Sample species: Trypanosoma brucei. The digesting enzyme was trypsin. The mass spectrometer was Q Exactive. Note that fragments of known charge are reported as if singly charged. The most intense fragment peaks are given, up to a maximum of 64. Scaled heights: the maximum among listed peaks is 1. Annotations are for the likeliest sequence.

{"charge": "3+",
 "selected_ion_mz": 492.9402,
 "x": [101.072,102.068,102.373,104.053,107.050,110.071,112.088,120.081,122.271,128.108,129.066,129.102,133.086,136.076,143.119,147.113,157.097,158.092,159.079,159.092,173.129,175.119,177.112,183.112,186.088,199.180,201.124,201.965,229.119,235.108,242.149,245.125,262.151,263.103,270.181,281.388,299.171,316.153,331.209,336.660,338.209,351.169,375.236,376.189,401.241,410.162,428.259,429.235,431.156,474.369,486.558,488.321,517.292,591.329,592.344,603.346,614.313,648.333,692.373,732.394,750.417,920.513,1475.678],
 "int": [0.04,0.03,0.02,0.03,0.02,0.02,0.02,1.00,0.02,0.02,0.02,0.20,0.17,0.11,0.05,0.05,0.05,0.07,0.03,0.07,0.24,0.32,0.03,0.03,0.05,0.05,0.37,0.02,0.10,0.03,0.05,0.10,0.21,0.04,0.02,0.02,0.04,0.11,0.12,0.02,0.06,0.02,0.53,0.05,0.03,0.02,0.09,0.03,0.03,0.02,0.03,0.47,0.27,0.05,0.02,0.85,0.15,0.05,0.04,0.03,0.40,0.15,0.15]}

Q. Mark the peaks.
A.
y1 +R 175.12
y2 +S 262.15
y3 +I 375.24
y4 +I 488.32
y5 +D 603.35
y6 +F 750.42
y8 +GL 920.51
b2 +VT 201.12
b3 +D 316.15
b4 +I 429.24
b6 +QG 614.31
y1-17 158.09
y2-17 245.13
b2-18 183.11
a2 173.13
a4 401.24
int QG 186.09
int DI 229.12
int FD-28 235.11
int IQ 242.15
int FD 263.10
int IQG 299.17
int LFD 376.19
Q immonium 101.07
R-17 immonium 112.09
F immonium 120.08

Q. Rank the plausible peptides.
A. {"VTDIQGLFDIISR": "99%"}

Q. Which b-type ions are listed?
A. b2, b3, b4 and b6.

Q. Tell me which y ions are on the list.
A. y1, y2, y3, y4, y5, y6 and y8.

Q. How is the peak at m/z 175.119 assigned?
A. The m/z 175.119 peak is y1, meaning the last residue (R), charge 1+.

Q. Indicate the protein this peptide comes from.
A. Kinesin-like protein (Tb11.02.2970, Q385N8), residues 169 to 181.